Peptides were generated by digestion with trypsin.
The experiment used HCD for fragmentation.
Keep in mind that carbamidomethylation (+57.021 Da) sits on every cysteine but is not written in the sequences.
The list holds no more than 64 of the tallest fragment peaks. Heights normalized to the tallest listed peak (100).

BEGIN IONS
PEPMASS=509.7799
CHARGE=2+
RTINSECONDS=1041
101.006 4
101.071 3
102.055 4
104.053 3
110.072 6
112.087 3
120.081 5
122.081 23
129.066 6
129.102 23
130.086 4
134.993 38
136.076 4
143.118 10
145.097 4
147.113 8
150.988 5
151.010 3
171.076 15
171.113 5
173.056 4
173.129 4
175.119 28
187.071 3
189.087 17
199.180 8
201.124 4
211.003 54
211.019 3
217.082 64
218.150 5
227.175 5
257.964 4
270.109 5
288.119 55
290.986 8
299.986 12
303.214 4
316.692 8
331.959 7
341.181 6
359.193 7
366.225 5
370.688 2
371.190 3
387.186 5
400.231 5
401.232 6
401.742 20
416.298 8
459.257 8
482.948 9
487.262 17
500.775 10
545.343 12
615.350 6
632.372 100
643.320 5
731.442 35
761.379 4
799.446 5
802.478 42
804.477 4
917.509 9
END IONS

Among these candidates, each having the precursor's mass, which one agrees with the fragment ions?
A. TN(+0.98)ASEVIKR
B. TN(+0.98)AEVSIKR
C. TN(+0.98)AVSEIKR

C fits best. Matching the b and y ions to the spectrum gives 11 for A, 11 for B and 15 for C.

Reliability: 0.99
Fragment assignments:
y(1) 175.119
y(2) 303.214
y(3) 416.298
y(4) 545.343
y(5) 632.372
y(5)²⁺ 316.692
y(6) 731.442
y(6)²⁺ 366.225
y(7) 802.478
y(7)²⁺ 401.742
y(8) 917.509
y(8)²⁺ 459.257
b(2) 217.082
b(3) 288.119
b(4) 387.186
y(5)-NH3 615.350
b(3)-H2O 270.109
a(2) 189.087
a(4) 359.193
precursor-H2O²⁺ 500.775
internal AV-CO 143.118
internal AV 171.113
internal N(+0.98)A 187.071
E immonium 102.055
R-NH3 immonium 112.087